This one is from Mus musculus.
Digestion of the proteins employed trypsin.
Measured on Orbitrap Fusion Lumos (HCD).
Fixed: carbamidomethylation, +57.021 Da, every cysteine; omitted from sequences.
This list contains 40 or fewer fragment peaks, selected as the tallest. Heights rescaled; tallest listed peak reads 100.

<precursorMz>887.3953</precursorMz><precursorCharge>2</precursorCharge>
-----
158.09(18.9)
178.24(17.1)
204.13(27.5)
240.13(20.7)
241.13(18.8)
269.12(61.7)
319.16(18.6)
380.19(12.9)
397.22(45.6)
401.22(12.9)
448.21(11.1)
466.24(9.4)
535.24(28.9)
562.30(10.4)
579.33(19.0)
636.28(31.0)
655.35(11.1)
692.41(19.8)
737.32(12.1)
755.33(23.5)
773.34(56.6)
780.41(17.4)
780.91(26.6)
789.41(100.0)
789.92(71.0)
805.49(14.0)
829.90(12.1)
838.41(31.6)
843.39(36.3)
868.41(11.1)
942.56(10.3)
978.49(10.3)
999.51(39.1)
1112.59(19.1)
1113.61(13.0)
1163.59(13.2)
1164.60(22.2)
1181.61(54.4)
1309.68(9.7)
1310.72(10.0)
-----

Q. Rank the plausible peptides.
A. GT[+79.9663]QKS[+79.9663]IIIHTSEDGK
P(correct): 99%

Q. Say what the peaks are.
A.
ion	m/z
y2	204.13
y3	319.16
y5	535.24
y6	636.28
y7	773.34
y9	999.51
y10	1112.59
y7-18	755.33
y8-18	868.41
y11-98	1181.61
y12-98^2	655.35
b3-98	269.12
b4-98	397.22
p-98^2	838.41

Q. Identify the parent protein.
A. Cannabinoid receptor 1 (Cnr1, P47746), residues 313 to 327.

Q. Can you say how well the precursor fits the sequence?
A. Calculated m/z 887.3946 implies an error of +0.8 ppm.

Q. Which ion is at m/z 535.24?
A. The identity of the m/z 535.24 peak is y5: the last 5 residues (SEDGK), charge 1+.

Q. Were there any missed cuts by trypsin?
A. The chain stayed uncut after K4, which makes 1.